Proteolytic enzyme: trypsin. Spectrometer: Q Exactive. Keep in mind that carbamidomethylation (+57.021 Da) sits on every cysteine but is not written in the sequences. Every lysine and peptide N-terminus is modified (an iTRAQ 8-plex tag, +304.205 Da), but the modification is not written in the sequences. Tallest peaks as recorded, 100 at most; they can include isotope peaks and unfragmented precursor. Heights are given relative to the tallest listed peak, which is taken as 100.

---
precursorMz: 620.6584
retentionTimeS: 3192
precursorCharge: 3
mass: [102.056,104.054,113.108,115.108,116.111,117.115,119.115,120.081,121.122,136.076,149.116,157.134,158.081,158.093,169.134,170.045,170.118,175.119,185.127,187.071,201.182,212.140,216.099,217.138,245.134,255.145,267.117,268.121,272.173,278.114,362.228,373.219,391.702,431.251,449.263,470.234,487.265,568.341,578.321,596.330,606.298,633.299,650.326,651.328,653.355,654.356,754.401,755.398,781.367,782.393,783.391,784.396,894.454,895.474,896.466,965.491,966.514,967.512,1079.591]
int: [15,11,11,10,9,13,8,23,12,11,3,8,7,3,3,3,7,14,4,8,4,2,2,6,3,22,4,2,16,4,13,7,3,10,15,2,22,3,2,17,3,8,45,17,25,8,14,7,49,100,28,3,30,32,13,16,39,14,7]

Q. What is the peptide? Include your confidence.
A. GSFGELALMYNTPR [almost certain, 99%]

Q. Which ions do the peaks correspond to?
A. 175.119 -> y1; 272.173 -> y2; 373.219 -> y3; 487.265 -> y4; 650.326 -> y5; 781.367 -> y6; 894.454 -> y7; 965.491 -> y8; 362.228 -> b1; 449.263 -> b2; 596.330 -> b3; 653.355 -> b4; 782.393 -> b5; 895.474 -> b6; 966.514 -> b7; 1079.591 -> b8; 158.093 -> y1-NH3; 255.145 -> y2-NH3; 470.234 -> y4-NH3; 633.299 -> y5-NH3; 431.251 -> b2-H2O; 578.321 -> b3-H2O; 568.341 -> a3; 754.401 -> a5; 157.134 -> int LA-CO; 185.127 -> int LA; 187.071 -> int GE; 216.099 -> int NT; 278.114 -> int YN; 102.056 -> immonium E; 104.054 -> immonium M; 136.076 -> immonium Y; 113.108 -> reporter; 115.108 -> reporter; 116.111 -> reporter; 117.115 -> reporter; 119.115 -> reporter; 121.122 -> reporter; 651.328 -> y5 13C; 654.356 -> b4 13C; 755.398 -> a5 13C; 783.391 -> b5 13C; 784.396 -> b5 13C2; 967.512 -> b7 13C

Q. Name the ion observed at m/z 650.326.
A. m/z 650.326 = y5; the last 5 residues (YNTPR), charge 1+.

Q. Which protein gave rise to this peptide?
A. cAMP-dependent protein kinase type II regulatory subunit (PRKAR2B, A0A518HH91), residues 204 to 217; number of other genes with the same peptide: 1.